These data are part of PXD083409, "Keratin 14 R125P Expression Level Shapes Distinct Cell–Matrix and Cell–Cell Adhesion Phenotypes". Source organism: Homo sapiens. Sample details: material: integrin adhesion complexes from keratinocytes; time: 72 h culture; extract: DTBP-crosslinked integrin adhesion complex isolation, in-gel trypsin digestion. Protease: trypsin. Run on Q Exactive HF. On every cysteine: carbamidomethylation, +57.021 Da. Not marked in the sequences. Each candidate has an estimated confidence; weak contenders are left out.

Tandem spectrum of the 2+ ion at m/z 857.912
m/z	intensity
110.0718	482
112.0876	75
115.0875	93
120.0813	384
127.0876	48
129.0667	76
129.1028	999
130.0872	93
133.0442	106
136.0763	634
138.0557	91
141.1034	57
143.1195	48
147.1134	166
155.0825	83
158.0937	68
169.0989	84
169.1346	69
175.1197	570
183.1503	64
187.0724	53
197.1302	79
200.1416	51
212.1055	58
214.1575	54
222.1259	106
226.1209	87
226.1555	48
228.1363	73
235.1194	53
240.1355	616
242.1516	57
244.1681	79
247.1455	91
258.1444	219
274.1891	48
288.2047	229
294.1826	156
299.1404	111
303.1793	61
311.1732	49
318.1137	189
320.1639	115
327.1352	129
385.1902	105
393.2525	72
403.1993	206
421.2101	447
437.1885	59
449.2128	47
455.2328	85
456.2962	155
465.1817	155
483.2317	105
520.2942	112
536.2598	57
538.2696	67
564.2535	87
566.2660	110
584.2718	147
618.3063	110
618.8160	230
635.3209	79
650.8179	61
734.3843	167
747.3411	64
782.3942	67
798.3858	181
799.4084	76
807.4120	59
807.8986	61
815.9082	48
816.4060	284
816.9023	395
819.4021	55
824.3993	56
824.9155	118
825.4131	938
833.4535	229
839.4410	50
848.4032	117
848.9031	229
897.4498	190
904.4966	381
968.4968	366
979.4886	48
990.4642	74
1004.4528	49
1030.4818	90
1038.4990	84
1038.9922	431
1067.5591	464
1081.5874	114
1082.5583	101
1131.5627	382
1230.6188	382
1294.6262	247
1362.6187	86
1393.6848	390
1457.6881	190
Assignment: EKYYYAVYDM(ox)VVR (99%)
Theoretical neutral mass: 1713.8072 Da; Cleavages seen: 10 of 12; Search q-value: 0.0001; Source protein: Laminin subunit beta-1 (LAMB1, P07942); Position in protein: 256-268; Organism: Homo sapiens
Ions assigned: immonium R-17 = 112.0876, immonium Y = 136.0763, y1-17 = 158.0937, y1 = 175.1197, b2-18 = 240.1355, b2 = 258.1444, y2 = 274.1891, b3-18 = 403.1993, b3 = 421.2101, int KYY = 455.2328, y4-64 = 456.2962, y4 = 520.2942, b4-18 = 566.2660, b4 = 584.2718, y5 = 635.3209, y6-64 = 734.3843, b5 = 747.3411, y6 = 798.3858, y7-64 = 833.4535, prec-18^2+ = 848.9031, y7 = 897.4498, y8-64 = 904.4966, y8 = 968.4968, y9-64 = 1067.5591, y9 = 1131.5627, y10-64 = 1230.6188, y10 = 1294.6262, y11-64 = 1393.6848, y11 = 1457.6881